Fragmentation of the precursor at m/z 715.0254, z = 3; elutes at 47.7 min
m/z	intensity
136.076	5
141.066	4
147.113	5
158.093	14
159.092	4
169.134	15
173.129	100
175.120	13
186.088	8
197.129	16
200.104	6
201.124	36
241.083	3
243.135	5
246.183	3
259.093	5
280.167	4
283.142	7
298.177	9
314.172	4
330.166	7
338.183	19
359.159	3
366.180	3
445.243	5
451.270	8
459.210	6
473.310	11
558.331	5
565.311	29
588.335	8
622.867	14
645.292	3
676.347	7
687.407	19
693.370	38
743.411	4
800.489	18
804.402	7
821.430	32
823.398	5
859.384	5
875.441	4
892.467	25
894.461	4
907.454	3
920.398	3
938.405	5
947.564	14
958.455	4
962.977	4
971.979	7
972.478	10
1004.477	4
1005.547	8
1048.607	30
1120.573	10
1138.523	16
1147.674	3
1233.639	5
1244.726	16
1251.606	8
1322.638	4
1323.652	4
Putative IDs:
* SLEEWQHLDIAQQNLYR (firm, 99%)
Formula: C95H143N27O30
Calculated mass: 2142.0494 Da
Error: +2.3 ppm
Matched intensity: 64%
Order not fixed by the main ion series: S1-L2, Q6-L8
Identified fragments: imm Y (136.076), y1-NH3 (158.093), imm W (159.092), a2 (173.129), y1 (175.120), int. AQ (200.104), b2 (201.124), int. EE-H2O (241.083), int. LE (243.135), int. EE (259.093), b3 (330.166), y2 (338.183), int. HLD (366.180), y3 (451.270), b4 (459.210), y4 (565.311), b5 (645.292), y5-NH3 (676.347), y5 (693.370), y6-NH3 (804.402), y6 (821.430), y7-NH3 (875.441), y7 (892.467), y14++ (907.454), y15-H2O++ (962.977), y15++ (971.979), y15++ isotope (972.478), y8 (1005.547), y9 (1120.573), b9 (1138.523), b10 (1251.606), b11 (1322.638), b11 isotope (1323.652)

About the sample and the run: The sample was prepared from Homo sapiens. The method of fragmentation was HCD.